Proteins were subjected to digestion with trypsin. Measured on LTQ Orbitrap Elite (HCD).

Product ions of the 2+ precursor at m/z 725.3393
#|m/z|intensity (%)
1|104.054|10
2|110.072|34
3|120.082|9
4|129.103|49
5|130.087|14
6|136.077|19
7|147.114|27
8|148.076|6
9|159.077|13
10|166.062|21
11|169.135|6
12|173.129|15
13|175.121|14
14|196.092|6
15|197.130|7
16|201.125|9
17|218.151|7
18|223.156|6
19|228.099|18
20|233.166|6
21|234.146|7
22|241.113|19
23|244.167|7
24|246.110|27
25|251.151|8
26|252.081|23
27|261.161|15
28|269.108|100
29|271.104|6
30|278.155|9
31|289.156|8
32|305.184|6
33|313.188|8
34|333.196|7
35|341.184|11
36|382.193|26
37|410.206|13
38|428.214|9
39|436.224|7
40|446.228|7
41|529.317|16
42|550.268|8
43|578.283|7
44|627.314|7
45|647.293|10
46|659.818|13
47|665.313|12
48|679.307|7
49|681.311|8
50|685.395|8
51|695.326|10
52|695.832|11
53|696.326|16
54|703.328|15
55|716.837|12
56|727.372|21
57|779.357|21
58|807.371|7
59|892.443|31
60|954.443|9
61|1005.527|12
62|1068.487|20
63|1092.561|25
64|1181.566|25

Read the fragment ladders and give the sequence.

Neutral precursor mass: 1448.664 Da, from m/z 725.3393 at charge 2+.

In the y series, reading runs from the C-terminus and begins at water plus a proton (19.018):
y1 147.114: +128.096 = K
y2 278.155: +131.041 = M
y4 436.224: +158.069 = possibly A + S, or G + T (order not shown)
y5 550.268: +114.044 = N
y6 679.307: +129.039 = E
y7 807.371: +128.064 = Q
y8 954.443: +147.072 = F
y9 1068.487: +114.044 = N
y10 1181.566: +113.079 = L/I
Subtract the last y ion from the whole peptide (MH+): 268.11 = possibly H + M (order not shown)

Reading from the N-terminal end, the b series starts at a proton (1.007):
b2 269.108: +268.101 = possibly H + M (order not shown)
b3 382.193: +113.085 = L/I

Sequence with mass gaps: [268.101]LNFQEN[158.069]MK. L stands for leucine or isoleucine, which have the same mass.

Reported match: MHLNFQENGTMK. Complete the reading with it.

The gap of 268.101 is MH, calculated 268.099.
The gap of 158.069 is GT, calculated 158.069.
The peptide's calculated mass is 1448.654 Da.

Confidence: 0.99
Explained peaks: 104.054 imm M, 110.072 imm H, 120.082 imm F, 129.103 y1-H2O, 130.087 y1-NH3, 147.114 y1, 241.113 a2, 269.108 b2, 278.155 y2, 382.193 b3, 436.224 y4, 550.268 y5, 659.818 y11^2, 679.307 y6, 807.371 y7, 954.443 y8, 1068.487 y9, 1181.566 y10